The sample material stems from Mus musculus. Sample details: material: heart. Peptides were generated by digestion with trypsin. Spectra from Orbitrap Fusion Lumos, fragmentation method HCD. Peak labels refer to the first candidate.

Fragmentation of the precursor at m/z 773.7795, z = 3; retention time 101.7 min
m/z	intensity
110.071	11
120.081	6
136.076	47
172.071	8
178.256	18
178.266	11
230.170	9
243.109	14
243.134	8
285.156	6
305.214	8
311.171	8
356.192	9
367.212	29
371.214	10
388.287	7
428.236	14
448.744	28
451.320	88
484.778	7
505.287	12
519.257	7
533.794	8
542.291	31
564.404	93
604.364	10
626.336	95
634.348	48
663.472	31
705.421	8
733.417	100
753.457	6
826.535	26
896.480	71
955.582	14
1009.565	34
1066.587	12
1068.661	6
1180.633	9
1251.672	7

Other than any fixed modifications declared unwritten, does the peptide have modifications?
Reportable modification: yes; a TMTpro tag on the N-terminus and a TMTpro tag on K16.

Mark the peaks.
451.320 y1 +K(tmtpro) | 564.404 y2 +L | 663.472 y3 +V | 826.535 y4 +Y | 955.582 y5 +E | 1068.661 y6 +L | 634.348 b4 | 733.417 b5 +V | 896.480 b6 +Y | 1009.565 b7 +I | 1066.587 b8 +G | 1180.633 b9 +N | 1251.672 b10 +A | 705.421 a5 | 172.071 int GN | 243.109 int GNA | 243.134 int LE | 285.156 int IGN | 356.192 int IGNA | 136.076 Y immonium | 305.214 cleaved tag

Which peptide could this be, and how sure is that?
- (tmtpro)-GGSQVYIGNALEYVLK(tmtpro) - very high

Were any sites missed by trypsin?
Missed sites: 0.

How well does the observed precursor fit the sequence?
The deviation from the calculated m/z of 773.7783 is +1.5 ppm.

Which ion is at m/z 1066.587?
m/z 1066.587 is b8: the first 8 residues (GGSQVYIG), charge 1+.